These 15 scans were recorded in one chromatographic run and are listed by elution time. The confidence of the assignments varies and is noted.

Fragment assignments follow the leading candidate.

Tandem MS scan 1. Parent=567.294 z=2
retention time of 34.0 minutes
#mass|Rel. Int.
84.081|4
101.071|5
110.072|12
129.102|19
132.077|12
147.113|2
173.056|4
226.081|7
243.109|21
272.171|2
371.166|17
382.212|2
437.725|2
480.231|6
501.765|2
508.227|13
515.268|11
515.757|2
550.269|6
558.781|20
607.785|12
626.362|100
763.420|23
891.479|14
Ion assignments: y_2 = 272.171, y_6 = 626.362, y_7 = 763.420, y_7++ = 382.212, y_8 = 891.479, b_2 = 243.109, b_3 = 371.166, b_4 = 508.227, b_9++ = 480.231, y_8-NH3++ = 437.725, y_9-NH3++ = 501.765, b_2-NH3 = 226.081, p-NH3++ = 558.781, Imm-Q = 101.071, Imm-H = 110.072
Best hit: NQQHPGLSPR
Posterior probability: 99%
Other possibilities: -
PTMs: none
Protein: Transcriptional regulator, LysR family (PP_5300, Q88C83)
Location: 263-272
Neutral mass: 1132.573 Da

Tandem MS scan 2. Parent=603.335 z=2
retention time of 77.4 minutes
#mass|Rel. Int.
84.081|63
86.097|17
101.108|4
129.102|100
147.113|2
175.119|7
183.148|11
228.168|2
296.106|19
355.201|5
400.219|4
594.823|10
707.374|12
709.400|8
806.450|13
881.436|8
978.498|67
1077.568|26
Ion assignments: y_1 = 175.119, y_5 = 707.374, y_6 = 806.450, y_8 = 978.498, y_9 = 1077.568, b_2 = 228.168, b_4 = 400.219, a_1 = 101.108, p-NH3++ = 594.823, Imm-K-NH3 = 84.081, Imm-L/I = 86.097
Best hit: KVGDVYQQLR
Posterior probability: 99%
Other possibilities: -
PTMs: none
Protein: Chaperone SurA (surA, Q88QT4)
Location: 191-200
Neutral mass: 1204.655 Da

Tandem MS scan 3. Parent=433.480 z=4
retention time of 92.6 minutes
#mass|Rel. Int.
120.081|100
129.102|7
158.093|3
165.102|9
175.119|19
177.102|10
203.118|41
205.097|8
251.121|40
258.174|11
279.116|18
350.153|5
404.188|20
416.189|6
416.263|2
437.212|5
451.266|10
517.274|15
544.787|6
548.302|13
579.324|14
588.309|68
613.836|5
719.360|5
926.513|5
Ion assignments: y_1 = 175.119, y_3 = 416.263, y_4 = 579.324, y_7 = 926.513, y_10++ = 613.836, b_4 = 404.188, y_1-NH3 = 158.093, Imm-F = 120.081
Best hit: FQGATGDKPLHYLQR
Posterior probability: 90%
Other possibilities: -
PTMs: none
Protein: Transcriptional regulator, AraC family (PP_1313, Q88N99)
Location: 237-251
Neutral mass: 1729.891 Da

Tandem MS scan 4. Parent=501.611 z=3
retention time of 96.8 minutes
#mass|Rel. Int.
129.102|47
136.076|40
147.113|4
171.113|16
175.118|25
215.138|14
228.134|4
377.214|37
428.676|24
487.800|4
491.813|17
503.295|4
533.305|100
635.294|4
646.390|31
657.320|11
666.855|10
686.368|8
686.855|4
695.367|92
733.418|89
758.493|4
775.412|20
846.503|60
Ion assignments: y_1 = 175.118, y_3 = 377.214, y_5 = 533.305, y_6 = 646.390, y_7 = 733.418, y_8 = 846.503, y_9++ = 487.800, y_12++ = 666.855, y_13++ = 695.367, b_2 = 171.113, b_6 = 657.320, y_13-H2O++ = 686.368, y_13-NH3++ = 686.855
Best hit: IGDENKLSLGVTTR
Posterior probability: 99%
Other possibilities: -
PTMs: none
Protein: LPS-assembly protein LptD (lptD, A5VXJ8)
Location: 680-693
Neutral mass: 1501.811 Da

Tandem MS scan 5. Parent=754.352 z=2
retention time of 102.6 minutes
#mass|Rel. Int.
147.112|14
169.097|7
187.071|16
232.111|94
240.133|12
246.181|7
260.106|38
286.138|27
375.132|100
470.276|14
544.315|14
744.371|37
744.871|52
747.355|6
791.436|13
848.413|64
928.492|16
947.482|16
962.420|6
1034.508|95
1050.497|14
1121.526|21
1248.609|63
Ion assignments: y_6 = 747.355, y_7 = 848.413, y_8 = 947.482, y_9 = 1034.508, y_11 = 1248.609, b_2 = 260.106, b_3 = 375.132, a_2 = 232.111
Best hit: C(cam)VDVSVTSVEEQR
Posterior probability: 90%
Other possibilities: -
PTMs: carbamidomethylation on C1
Protein: tRNA U34 carboxymethyltransferase (cmoB, Q88MX8)
Location: 268-280
Neutral mass: 1506.689 Da

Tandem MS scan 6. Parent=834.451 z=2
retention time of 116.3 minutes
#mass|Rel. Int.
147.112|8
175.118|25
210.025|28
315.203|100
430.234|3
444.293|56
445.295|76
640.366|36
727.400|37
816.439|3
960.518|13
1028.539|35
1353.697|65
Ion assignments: y_1 = 147.112, y_3 = 315.203, y_4 = 430.234, y_6 = 640.366, y_14++ = 727.400, b_10 = 1028.539, b_13 = 1353.697
Best hit: VDDRIGSTAIPIDPAK
Posterior probability: 90%
Other possibilities: -
PTMs: none
Protein: Propionyl-CoA:succinate CoA transferase (scpC, Q88RH5)
Location: 195-210
Neutral mass: 1666.887 Da

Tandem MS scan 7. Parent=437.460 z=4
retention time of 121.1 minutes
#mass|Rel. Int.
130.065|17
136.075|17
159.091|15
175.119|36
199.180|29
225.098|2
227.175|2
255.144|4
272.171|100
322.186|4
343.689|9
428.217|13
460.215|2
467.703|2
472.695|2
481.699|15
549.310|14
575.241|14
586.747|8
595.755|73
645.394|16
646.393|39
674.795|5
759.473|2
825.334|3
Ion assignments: y_1 = 175.119, y_2 = 272.171, b_4 = 460.215, b_5 = 575.241, b_7 = 825.334, b_8++ = 481.699, b_10++ = 595.755, y_2-NH3 = 255.144, b_8-H2O++ = 472.695, b_10-H2O++ = 586.747, int SH = 225.098, Imm-Y = 136.075, Imm-W = 159.091
Best hit: SRSEDYSHLDWVPR
Posterior probability: 99%
Other possibilities: -
PTMs: none
Protein: LPS-assembly protein LptD (lptD, A5VXJ8)
Location: 98-111
Neutral mass: 1745.811 Da

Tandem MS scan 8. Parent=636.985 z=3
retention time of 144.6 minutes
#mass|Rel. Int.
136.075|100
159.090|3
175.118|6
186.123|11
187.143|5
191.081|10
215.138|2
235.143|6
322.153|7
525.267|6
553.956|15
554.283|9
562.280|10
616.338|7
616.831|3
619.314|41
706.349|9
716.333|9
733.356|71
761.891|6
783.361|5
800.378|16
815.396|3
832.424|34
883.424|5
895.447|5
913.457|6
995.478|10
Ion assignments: y_1 = 175.118, y_6 = 619.314, y_7 = 733.356, y_8 = 832.424, y_9 = 995.478, b_7 = 800.378, b_8 = 913.457, y_7-NH3 = 716.333, y_8-NH3 = 815.396, b_5-NH3 = 525.267, b_8-H2O = 895.447, Imm-Y = 136.075
Best hit: QVSNLEELYVNGSQTAR at M+1
Posterior probability: 90%
Other possibilities: -
PTMs: none
Neutral mass: 1907.933 Da (M+1 peak)

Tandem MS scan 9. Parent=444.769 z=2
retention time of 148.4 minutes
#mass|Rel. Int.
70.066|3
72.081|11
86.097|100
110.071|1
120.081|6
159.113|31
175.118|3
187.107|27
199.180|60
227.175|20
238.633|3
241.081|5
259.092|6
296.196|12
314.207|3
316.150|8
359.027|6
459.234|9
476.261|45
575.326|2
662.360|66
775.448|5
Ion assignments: y_1 = 175.118, y_4 = 476.261, y_4++ = 238.633, y_5 = 575.326, y_6 = 662.360, y_7 = 775.448, b_2 = 227.175, b_3 = 314.207, y_4-NH3 = 459.234, b_3-H2O = 296.196, a_2 = 199.180, int SV-CO = 159.113, int SV = 187.107, Imm-P = 70.066, Imm-V = 72.081, Imm-L/I = 86.097, Imm-F = 120.081
Best hit: LLSVPGFR
Posterior probability: 99%
Other possibilities: -
PTMs: none
Protein: Putative regulatory protein FmdB zinc ribbon domain-containing protein (PP_1212, Q88NJ5)
Location: 40-47
Neutral mass: 887.523 Da

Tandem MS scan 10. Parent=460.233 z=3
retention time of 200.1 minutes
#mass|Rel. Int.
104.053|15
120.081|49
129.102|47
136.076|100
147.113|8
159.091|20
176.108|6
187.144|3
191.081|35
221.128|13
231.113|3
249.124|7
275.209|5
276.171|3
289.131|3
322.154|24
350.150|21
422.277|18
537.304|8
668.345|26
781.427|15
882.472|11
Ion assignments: y_1 = 147.113, y_2 = 275.209, y_3 = 422.277, y_4 = 537.304, y_5 = 668.345, y_6 = 781.427, y_7 = 882.472, b_2 = 350.150, y_1-H2O = 129.102, a_2 = 322.154, int FT-CO = 221.128, int FT-H2O = 231.113, int FT = 249.124, int FK = 276.171, Imm-M = 104.053, Imm-F = 120.081, Imm-Y = 136.076, Imm-W = 159.091
Best hit: YWFTIMDFKK
Posterior probability: 99%
Other possibilities: -
PTMs: none
Protein: Type I restriction enzyme EcoAI R protein (hsdR, Q88DS9)
Location: 529-538
Neutral mass: 1377.677 Da

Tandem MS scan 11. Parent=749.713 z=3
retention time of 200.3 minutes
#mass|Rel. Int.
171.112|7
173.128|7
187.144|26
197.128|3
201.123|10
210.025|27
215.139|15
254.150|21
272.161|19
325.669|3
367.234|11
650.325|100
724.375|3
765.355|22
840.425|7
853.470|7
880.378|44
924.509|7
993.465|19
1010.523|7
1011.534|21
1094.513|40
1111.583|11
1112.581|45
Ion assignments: y_6 = 650.325, y_6++ = 325.669, y_7 = 765.355, y_8 = 880.378, y_9 = 993.465, y_10 = 1094.513, b_8 = 840.425, int LG = 171.112, int TV-CO = 173.128, int LT-CO = 187.144, int LT-H2O = 197.128, int TV = 201.123, int LT = 215.139
Best hit: ANDQQLGLLTVTLDDPTGYGR
Posterior probability: 90%
Other possibilities: -
PTMs: none
Protein: Bifunctional protein GlmU (glmU, Q88BX6)
Location: 117-137
Neutral mass: 2246.117 Da

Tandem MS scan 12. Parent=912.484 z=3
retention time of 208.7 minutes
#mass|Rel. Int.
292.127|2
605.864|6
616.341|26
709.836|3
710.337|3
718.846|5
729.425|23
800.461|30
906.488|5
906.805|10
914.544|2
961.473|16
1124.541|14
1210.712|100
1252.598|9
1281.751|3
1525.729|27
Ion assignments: y_6 = 616.341, y_7 = 729.425, y_8 = 800.461, y_12 = 1210.712, y_12++ = 605.864, y_13 = 1281.751, b_8 = 961.473, b_9 = 1124.541, b_10 = 1252.598, b_13 = 1525.729, b_12-H2O++ = 718.846, p-H2O+++ = 906.488, p-NH3+++ = 906.805, int QY = 292.127
Best hit: GYIRVDEQYQTTAPSILAIGDVIGR
Posterior probability: 90%
Other possibilities: -
PTMs: none
Protein: Glutathione reductase (gor, Q88GA5)
Location: 282-306
Neutral mass: 2734.430 Da

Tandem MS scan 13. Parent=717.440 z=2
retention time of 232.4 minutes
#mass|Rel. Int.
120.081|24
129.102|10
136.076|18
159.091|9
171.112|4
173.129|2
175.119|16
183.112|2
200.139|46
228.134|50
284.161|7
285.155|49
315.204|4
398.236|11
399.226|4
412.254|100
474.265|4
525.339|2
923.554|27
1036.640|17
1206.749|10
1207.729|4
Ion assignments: y_3 = 315.204, y_4 = 412.254, y_5 = 525.339, y_9 = 923.554, y_10 = 1036.640, y_12 = 1206.749, b_2 = 228.134, b_3 = 285.155, b_4 = 398.236, y_1-H2O = 129.102, a_2 = 200.139, int LG = 171.112, int LGLD = 399.226
Best hit: NLGLLGLDLLPPAK
Posterior probability: 90%
Other possibilities: NIGLLGLDLLPPAK, probability 5%
Leucine and isoleucine cannot be told apart here.
PTMs: none
Protein: 2-octaprenyl-6-methoxyphenyl hydroxylase (ubiH, Q88CI2)
Location: 366-379
Neutral mass: 1432.865 Da

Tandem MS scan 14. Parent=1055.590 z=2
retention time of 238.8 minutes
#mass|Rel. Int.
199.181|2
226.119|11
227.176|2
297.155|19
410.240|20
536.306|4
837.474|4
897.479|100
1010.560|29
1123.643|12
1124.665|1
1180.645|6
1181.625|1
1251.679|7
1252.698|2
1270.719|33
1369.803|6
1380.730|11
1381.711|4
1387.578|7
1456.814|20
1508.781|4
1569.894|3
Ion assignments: y_8 = 897.479, y_9 = 1010.560, y_10 = 1123.643, y_11 = 1270.719, y_12 = 1369.803, y_13 = 1456.814, y_14 = 1569.894, y_11-H2O = 1252.698, int IL-CO = 199.181, int PQ = 226.119, int IL = 227.176, int PQA = 297.155, int PQAL = 410.240
Best hit: LMPQALSVFILPPSQEALR
Posterior probability: 90%
Other possibilities: -
PTMs: none
Protein: Guanylate kinase (gmk, Q88C87)
Location: 114-132
Neutral mass: 2109.165 Da

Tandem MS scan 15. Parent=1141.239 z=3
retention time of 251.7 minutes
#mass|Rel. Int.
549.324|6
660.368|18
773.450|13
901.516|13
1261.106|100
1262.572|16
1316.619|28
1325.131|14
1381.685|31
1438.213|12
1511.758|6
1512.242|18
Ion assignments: y_4 = 549.324, y_22++ = 1261.106, y_23++ = 1325.131, y_24++ = 1381.685, y_25++ = 1438.213, y_26++ = 1511.758, b_6 = 660.368, b_7 = 773.450, b_8 = 901.516, y_23-NH3++ = 1316.619
Best hit: GKDVFIIQPTC(cam)APTNDNLMELVVMADAFRR
Posterior probability: 60%
Other possibilities: -
Neutral mass: 3420.695 Da

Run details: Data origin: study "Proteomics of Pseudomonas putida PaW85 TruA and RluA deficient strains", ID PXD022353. The analysed material came from Pseudomonas putida KT2440. Recorded for this sample: strain: PaW85 (KT2440 isogenic); material: whole cells; genotype: truA deletion; medium: M9 glucose + casamino acids; time: mid-log phase. Cleaved with trypsin. Data were collected on LTQ Orbitrap XL.